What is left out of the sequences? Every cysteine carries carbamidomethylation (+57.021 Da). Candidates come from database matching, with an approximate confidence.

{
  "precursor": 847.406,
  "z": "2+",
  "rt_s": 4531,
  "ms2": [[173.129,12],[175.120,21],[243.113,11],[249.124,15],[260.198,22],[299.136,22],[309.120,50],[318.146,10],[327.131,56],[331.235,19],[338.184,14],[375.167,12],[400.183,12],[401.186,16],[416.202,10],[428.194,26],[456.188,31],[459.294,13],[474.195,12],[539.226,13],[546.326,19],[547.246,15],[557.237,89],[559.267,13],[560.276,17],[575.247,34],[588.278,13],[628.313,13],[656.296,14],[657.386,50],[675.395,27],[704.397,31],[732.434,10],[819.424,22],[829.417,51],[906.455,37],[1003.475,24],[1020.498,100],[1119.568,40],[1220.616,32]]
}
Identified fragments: 260.198 y2 +LK; 331.235 y3 +A; 459.294 y5 +GA; 546.326 y6 +S; 704.397 y8 +GT; 819.424 y9 +D; 906.455 y10 +S; 1020.498 y11 +N; 1119.568 y12 +V; 1220.616 y13 +T; 327.131 b4; 474.195 b5 +F; 575.247 b6 +T; 1003.475 y11-NH3; 309.120 b4-H2O; 456.188 b5-H2O; 557.237 b6-H2O; 299.136 a4; 249.124 internal FT
Possible peptides:
#1 (-17.03)-QAGSFTVNSDGTSGAALK (prob. 99%)
Modified residues: cyclisation to pyroglutamate on the N-terminus
Formula: C71H112N20O28
Intensity explained: 64%
Bonds covered: 11 of 17
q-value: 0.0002

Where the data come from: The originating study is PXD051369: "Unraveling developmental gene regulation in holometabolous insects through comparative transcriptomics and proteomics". The sample under study is from Bombyx mori. Sample conditions: material: whole animal; time: pupa, day 3 post-pupation; stage: pupa. The peptides come from proteins digested with trypsin. Recorded with HCD fragmentation (instrument: Orbitrap Exploris 480).